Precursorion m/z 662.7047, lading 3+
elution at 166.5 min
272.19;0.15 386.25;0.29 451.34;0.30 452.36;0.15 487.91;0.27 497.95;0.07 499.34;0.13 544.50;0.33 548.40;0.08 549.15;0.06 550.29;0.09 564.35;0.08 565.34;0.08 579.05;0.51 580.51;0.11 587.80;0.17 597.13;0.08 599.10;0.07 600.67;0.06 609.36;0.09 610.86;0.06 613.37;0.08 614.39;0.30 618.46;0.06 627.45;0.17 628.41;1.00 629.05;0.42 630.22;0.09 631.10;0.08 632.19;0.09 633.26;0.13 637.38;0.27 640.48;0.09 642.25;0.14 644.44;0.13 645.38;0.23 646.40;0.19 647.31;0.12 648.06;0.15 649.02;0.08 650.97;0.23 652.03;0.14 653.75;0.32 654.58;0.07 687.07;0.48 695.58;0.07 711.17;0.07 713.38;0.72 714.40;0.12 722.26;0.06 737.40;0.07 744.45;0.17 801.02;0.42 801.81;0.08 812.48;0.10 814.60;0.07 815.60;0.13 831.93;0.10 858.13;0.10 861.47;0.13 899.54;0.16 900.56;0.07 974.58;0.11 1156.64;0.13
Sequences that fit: {"(+304.21)-FFFDILSVVDLNPR": "99%"}
Modifications: a TMTpro tag on the N-terminus | Share of listed intensity explained: 53% | Source protein: Exportin-T (XPOT, O43592) | Organism: Homo sapiens | Neutral mass: 1985.092 Da | Order not shown by the fragments: F1-D4, P13-R14
Assignments:
y2+	272.19
y3+	386.25
y9-H2O++	497.95
y4+	499.34
b6++	544.50
b7-H2O++	579.05
b7++	587.80
y5+	614.39
b8-H2O++	628.41
b8++	637.38
b9++	687.07
y6+	713.38
y6+ iso1	714.40
b10++	744.45
b11++	801.02
y7+	812.48
b12++	858.13
b4+	861.47
y8+	899.54
y8+ iso1	900.56
b5+	974.58
b7-H2O+	1156.64

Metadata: The sample is from Homo sapiens. Recorded for this sample: strain: HEK293T; material: cultured cells; extract: AHA-labelled newly synthesized proteins, streptavidin enrichment. Digestion: trypsin. How were the spectra acquired? On Orbitrap Fusion Lumos, using CID. Fragment masses are of low resolution, good to about 0.5 m/z.